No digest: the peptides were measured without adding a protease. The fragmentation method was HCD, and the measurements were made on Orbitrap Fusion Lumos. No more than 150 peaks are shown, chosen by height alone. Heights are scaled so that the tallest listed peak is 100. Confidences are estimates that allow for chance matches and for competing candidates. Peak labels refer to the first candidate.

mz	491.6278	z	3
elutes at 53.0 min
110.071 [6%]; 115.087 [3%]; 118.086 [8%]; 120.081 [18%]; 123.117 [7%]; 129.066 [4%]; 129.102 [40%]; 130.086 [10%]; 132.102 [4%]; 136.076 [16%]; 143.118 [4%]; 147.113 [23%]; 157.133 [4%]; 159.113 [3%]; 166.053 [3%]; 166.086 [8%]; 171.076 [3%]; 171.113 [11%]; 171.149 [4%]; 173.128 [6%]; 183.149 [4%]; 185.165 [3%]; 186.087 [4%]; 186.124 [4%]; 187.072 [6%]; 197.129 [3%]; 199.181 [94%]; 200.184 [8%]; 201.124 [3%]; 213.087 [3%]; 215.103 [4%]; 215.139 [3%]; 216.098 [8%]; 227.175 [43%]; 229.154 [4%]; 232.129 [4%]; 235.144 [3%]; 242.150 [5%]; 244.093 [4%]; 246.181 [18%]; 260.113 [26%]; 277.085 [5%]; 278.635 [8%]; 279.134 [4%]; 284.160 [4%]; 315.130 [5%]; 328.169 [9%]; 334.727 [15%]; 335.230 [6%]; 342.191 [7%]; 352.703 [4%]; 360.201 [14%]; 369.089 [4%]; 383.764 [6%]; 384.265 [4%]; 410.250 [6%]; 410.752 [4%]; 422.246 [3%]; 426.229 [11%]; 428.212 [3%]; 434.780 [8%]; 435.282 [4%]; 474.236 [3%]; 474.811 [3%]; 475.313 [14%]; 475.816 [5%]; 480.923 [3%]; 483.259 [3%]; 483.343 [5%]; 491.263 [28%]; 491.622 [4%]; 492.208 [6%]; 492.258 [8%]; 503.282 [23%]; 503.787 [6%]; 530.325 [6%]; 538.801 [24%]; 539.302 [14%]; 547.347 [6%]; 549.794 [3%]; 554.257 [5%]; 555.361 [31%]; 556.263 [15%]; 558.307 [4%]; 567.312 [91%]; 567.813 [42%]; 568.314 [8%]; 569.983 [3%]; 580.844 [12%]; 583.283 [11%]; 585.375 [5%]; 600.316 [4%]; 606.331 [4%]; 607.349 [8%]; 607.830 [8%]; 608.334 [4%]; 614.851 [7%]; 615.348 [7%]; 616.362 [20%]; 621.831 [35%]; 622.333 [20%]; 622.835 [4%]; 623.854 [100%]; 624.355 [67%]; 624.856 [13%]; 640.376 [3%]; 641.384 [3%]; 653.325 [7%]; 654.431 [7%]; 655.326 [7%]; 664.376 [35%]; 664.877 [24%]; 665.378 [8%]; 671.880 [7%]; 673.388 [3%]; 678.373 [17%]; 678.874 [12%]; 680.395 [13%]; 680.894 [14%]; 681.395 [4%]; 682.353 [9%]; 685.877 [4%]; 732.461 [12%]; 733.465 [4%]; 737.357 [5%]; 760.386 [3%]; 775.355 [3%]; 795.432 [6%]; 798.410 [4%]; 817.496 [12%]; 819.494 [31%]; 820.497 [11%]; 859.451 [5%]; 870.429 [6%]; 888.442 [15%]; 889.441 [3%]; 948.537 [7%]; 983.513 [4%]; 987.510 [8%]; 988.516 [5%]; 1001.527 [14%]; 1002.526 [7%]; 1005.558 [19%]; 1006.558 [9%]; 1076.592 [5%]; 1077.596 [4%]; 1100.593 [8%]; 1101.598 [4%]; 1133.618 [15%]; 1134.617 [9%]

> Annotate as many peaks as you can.
147.113: y1
246.181: y2
547.347: y5
732.461: y7
819.494: y8
410.250: y8^2
948.537: y9
1005.558: y10
503.282: y10^2
1076.592: y11
538.801: y11^2
1133.618: y12
567.312: y12^2
623.854: y13^2
680.395: y14^2
227.175: b2
129.102: y1-H2O
130.086: y1-NH3
229.154: y2-NH3
558.307: y12-H2O^2
614.851: y13-H2O^2
671.880: y14-NH3^2
199.181: a2
129.066: internal GA
143.118: internal LG-CO
171.113: internal LG
186.087: internal GAG
186.124: internal GK
187.072: internal GE
197.129: internal TI-H2O
215.139: internal TI
242.150: internal LGA
315.130: internal GAGE
200.184: a2 13C
410.752: y8^2 13C
503.787: y10^2 13C
539.302: y11^2 13C
567.813: y12^2 13C
568.314: y12^2 13C2
615.348: y13-H2O^2 13C
624.355: y13^2 13C
624.856: y13^2 13C2
680.894: y14^2 13C
681.395: y14^2 13C2
733.465: y7 13C
820.497: y8 13C
1006.558: y10 13C
1077.596: y11 13C
1134.617: y12 13C

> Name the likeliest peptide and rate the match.
LLLGAGESGKSTIVK - very strong, 99%